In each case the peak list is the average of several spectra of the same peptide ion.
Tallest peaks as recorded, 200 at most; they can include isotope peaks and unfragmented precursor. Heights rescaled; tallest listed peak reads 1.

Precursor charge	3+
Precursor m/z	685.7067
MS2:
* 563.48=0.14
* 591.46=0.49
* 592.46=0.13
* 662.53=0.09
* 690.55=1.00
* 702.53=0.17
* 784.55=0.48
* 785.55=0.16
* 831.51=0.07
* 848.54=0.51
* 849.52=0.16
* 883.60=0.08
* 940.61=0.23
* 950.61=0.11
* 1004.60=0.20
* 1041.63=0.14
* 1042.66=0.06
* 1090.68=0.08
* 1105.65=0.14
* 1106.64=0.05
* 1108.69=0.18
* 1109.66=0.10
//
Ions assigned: y7 (848.54); y9 +GV (1004.60); y10 +T (1105.65); b5 (591.46); b6 +V (690.55); b8 +PY (950.61); b10 +TG (1108.69); y7-NH3 (831.51); b10-H2O (1090.68); a5 (563.48); a6 (662.53); b5 M+1 (592.46); y7 M+1 (849.52); y10 M+1 (1106.64); b10 M+1 (1109.66)
Suggested sequence: VLQHLVPYTGVM(ox)NLEGLR, 90%
Mods: oxidation on M12
Chemical formula: C92H151N25O26S
Calculated monoisotopic mass: 2054.0983 Da
Intensity explained: 72%
Bonds covered: 6 of 17
Residues whose order the peaks leave open: V1-L5, P7-Y8, M12-R18

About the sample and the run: The sample material stems from Zea mays. The data were collected using HCD fragmentation. Fragment m/z values are accurate only to about 0.5.